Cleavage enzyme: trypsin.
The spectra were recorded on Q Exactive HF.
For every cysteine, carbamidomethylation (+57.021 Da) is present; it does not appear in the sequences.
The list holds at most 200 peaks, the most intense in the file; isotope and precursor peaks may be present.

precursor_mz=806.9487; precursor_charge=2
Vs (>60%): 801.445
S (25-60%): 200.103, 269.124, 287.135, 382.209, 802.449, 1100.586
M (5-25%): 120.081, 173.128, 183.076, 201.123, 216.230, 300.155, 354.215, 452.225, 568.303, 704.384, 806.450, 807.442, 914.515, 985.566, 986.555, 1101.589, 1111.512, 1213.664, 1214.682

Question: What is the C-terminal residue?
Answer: Lysine, K.

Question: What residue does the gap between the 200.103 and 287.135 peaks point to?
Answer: The distance between the peaks is 87.032, which fits the residue mass of serine (S), 87.032.

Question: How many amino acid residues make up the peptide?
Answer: Residues: 16.

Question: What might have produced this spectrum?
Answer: AQSIIDALPGNSLVSK (firm, 99%)

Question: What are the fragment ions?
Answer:
* 173.128 = internal-SI-CO
* 183.076 = b2-NH3+
* 200.103 = b2+
* 201.123 = internal-SI
* 269.124 = b3-H2O+
* 287.135 = b3+
* 300.155 = internal-IDA
* 382.209 = b4-H2O+
* 568.303 = internal-PGNSLV
* 704.384 = y7+
* 801.445 = y8+
* 802.449 = y8+ isotope
* 914.515 = y9+
* 985.566 = y10+
* 1100.586 = y11+
* 1101.589 = y11+ isotope
* 1213.664 = y12+

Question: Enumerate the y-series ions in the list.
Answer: y7, y8, y9, y10, y11 and y12.